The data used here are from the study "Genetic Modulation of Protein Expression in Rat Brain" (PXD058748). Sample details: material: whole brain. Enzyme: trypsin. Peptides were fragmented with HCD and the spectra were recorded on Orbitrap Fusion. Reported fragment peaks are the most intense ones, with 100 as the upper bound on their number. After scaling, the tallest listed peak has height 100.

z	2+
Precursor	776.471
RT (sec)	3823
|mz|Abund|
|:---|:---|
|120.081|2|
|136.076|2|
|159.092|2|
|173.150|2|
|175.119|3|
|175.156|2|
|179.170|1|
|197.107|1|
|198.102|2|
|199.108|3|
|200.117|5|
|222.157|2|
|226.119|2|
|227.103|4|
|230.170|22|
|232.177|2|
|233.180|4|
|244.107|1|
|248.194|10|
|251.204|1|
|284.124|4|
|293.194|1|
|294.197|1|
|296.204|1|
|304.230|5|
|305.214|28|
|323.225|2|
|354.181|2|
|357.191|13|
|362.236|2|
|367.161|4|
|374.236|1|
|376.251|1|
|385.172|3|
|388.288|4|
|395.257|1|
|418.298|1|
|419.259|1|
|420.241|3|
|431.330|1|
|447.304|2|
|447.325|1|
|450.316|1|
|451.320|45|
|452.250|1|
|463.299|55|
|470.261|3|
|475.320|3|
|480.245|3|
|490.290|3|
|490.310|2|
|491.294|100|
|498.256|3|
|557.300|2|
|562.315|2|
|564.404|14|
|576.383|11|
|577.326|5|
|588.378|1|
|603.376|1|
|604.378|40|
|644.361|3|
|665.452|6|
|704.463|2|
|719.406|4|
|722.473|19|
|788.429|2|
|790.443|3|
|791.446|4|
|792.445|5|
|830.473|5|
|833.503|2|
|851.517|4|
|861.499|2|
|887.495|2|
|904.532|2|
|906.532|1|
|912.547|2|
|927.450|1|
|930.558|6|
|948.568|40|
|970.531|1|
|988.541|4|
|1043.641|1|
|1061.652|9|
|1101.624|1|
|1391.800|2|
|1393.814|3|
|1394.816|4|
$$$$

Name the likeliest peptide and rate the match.
(+304.21)-WLPEGTLK(+304.21), probability 99%

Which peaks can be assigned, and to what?
491.294,b1
463.299,a1
451.320,y1
948.568,y6
604.378,b2
305.214,whole tag
722.473,y4
564.404,y2
576.383,a2
1061.652,y7
665.452,y3
930.558,y6-H2O
830.473,b4
284.124,internal-PEG
851.517,y5
227.103,internal-PE
988.541,b6
385.172,internal-PEGT
199.108,internal-PE-CO
498.256,internal-PEGTL
159.092,W immonium
833.503,y5-H2O
887.495,b5
704.463,y4-H2O
1043.641,y7-H2O
1101.624,b7
970.531,b6-H2O

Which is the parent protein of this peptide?
Long-chain-fatty-acid--CoA ligase 6 (Acsl6, P33124), residues 544 to 551.

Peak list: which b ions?
b1, b2, b4, b5, b6 and b7.